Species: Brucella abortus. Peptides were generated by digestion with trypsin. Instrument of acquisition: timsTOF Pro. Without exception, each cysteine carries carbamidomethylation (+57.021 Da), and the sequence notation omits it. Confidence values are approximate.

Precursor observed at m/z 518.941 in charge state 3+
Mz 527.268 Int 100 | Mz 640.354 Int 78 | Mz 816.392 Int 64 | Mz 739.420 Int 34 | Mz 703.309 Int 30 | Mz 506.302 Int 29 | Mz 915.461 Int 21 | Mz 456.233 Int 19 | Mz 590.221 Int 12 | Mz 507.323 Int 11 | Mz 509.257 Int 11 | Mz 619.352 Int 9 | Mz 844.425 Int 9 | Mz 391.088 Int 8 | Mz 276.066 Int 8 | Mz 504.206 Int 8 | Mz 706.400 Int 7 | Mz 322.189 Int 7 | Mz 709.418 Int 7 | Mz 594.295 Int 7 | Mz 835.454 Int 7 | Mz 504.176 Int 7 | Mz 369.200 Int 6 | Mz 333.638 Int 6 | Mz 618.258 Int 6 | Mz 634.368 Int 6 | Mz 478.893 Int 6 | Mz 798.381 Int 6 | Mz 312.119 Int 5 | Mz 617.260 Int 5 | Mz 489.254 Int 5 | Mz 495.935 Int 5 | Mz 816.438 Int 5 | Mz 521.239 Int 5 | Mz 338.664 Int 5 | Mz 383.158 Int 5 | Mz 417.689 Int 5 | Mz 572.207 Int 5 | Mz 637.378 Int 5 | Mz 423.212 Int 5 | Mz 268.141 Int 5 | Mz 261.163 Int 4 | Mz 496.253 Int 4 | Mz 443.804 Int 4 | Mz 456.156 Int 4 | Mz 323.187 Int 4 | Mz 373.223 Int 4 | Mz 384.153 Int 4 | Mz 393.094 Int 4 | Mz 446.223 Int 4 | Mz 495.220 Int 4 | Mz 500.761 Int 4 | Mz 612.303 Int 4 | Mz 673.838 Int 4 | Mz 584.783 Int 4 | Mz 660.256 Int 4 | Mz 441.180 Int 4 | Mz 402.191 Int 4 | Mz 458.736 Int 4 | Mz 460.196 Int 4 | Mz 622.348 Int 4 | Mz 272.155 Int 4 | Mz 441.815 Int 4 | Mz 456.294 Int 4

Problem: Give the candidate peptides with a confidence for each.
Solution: AKDCDLIVIASHGR, secure, 99%

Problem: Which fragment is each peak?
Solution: 276.066 [internal DC], 369.200 [y3], 456.233 [y4], 504.176 [internal DCDL], 509.257 [y5-H2O], 527.268 [y5], 590.221 [b5], 622.348 [y6-H2O], 640.354 [y6], 703.309 [b6], 739.420 [y7], 798.381 [b7-H2O], 816.392 [b7], 915.461 [b8]

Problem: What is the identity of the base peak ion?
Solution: The peak at m/z 527.268 belongs to y5, i.e. the last 5 residues (ASHGR), charge 1+.

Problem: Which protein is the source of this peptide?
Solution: Universal stress protein (BruAb1_1942, Q57AT6), residues 109 to 122.

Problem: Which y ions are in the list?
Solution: y3, y4, y5, y6 and y7.